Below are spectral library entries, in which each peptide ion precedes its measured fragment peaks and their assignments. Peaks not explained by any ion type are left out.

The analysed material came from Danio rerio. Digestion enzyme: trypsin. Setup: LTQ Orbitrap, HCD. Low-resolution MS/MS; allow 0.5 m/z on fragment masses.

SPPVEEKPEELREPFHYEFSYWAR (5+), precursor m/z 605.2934
136.17 ... 58 "imm Y"
157.06 ... 100 "a2 or y1-H2O"
185.09 ... 41 "b2"
432.26 ... 23 "y3"
595.28 ... 23 "y4"
634.73 ... 28 "b16+++ or y14+++"
682.29 ... 25 "y5"
752.71 ... 50 "y17+++ or b13-NH3++"
795.66 ... 35 "y18+++"
829.36 ... 46 "y6"
838.64 ... 20 "y19+++"
881.77 ... 76 "y20+++"
958.40 ... 33 "y7"
959.44 ... 17 "y7 M+1"
1121.55 ... 16 "y8"
1122.56 ... 18 "b10"
1128.87 ... 66 "y17++"
Est. probability: 99%

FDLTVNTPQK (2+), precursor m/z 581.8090
129.11 ... 26 "y1-H2O"
147.07 ... 28 "y1"
235.08 ... 55 "a2"
263.06 ... 95 "b2"
372.28 ... 87 "y3"
373.24 ... 27 "y3 M+1"
459.33 ... 28 "b4-H2O"
473.19 ... 27 "y4"
587.36 ... 54 "y5"
686.37 ... 76 "y6"
770.44 ... 19 "y7-NH3"
787.39 ... 100 "y7"
900.53 ... 63 "y8"
1015.47 ... 31 "y9"
1016.58 ... 43 "b9"
1017.57 ... 16 "b9 M+1"
Est. probability: 99%

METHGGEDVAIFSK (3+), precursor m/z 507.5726
129.09 ... 80 "y1-H2O"
147.10 ... 84 "y1"
234.17 ... 85 "y2"
381.31 ... 98 "y3"
420.26 ... 47 "b8-H2O++"
429.33 ... 52 "b8++"
499.30 ... 93 "b4"
565.37 ... 100 "y5"
580.48 ... 73 "y11++"
613.36 ... 55 "b6"
857.35 ... 93 "b8"
858.37 ... 59 "b8 M+1"
Est. probability: 99%

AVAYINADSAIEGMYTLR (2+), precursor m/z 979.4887
136.10 ... 52 "imm Y"
171.13 ... 43 "b2"
175.10 ... 19 "y1"
242.13 ... 56 "b3"
377.24 ... 28 "a4"
405.25 ... 64 "b4"
685.30 ... 18 "b7-H2O"
740.32 ... 31 "y6"
741.37 ... 18 "y6 M+1"
869.38 ... 43 "y7"
870.49 ... 21 "y7 M+1"
1140.62 ... 61 "y10"
1141.58 ... 33 "y10 M+1"
1255.59 ... 38 "y11"
1326.68 ... 40 "y12"
1327.58 ... 31 "y12 M+1"
1440.65 ... 95 "y13"
1441.72 ... 100 "y13 M+1"
1553.73 ... 27 "y14"
Est. probability: 99%

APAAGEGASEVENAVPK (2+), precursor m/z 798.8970
169.10 ... 46 "b2"
226.09 ... 17 "y2-H2O"
240.14 ... 28 "b3"
244.16 ... 100 "y2"
311.14 ... 37 "b4"
343.25 ... 14 "y3"
414.26 ... 16 "y4"
497.24 ... 15 "b6"
625.24 ... 18 "b8"
763.47 ... 37 "y16++"
789.93 ... 40 "precursor-H2O++"
841.31 ... 14 "b10"
972.47 ... 28 "y9"
1043.51 ... 16 "y10"
1069.39 ... 15 "b12"
1100.52 ... 30 "y11"
1286.67 ... 24 "y13"
1357.74 ... 21 "y14"
Est. probability: 99%